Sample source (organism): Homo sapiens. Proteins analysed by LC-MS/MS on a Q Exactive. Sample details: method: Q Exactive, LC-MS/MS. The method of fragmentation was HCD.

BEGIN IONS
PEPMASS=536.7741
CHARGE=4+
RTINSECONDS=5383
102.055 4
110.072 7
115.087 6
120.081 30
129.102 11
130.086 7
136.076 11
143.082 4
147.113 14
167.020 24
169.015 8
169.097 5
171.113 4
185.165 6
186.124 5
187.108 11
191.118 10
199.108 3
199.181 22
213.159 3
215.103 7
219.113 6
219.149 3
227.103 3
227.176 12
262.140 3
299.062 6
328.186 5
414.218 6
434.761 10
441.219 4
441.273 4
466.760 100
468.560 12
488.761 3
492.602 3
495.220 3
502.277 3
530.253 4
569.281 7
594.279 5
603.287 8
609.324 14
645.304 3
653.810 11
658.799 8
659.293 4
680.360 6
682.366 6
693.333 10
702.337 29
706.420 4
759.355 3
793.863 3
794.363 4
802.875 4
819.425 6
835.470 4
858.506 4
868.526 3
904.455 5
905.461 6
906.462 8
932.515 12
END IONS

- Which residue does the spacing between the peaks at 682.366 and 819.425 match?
  Subtraction gives 137.059, which matches the residue mass of histidine (H) (137.059).

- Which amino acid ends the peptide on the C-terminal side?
  E (glutamate).

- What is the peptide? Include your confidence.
  ILVDVSNPTEQEHLQHRE [99%]

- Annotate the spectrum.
  702.337  y(11)²⁺
199.181  a(2)
468.560  y(11)³⁺
227.176  b(2)
653.810  y(10)²⁺
693.333  y(11)-H2O²⁺
603.287  y(9)²⁺
110.072  imm. H
569.281  y(4)
682.366  y(5)
819.425  y(6)
594.279  y(9)-H2O²⁺
328.186  internal LVD
441.219  y(3)
441.273  b(4)
102.055  imm. E
802.875  y(13)²⁺
794.363  y(13)-NH3²⁺
530.253  y(8)-NH3²⁺
793.863  y(13)-H2O²⁺
645.304  y(10)-NH3²⁺
759.355  y(12)²⁺

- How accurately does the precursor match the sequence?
  That is an error of +0.7 ppm, since the calculated m/z is 536.7737.

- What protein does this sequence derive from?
  Metalloreductase STEAP3 (STEAP3, Q658P3), residues 110 to 127.

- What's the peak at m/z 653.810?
  At m/z 653.810 the ion is y(10)²⁺, which denotes the last 10 residues (TEQEHLQHRE), charge 2+.

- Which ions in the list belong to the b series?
  b2 and b4.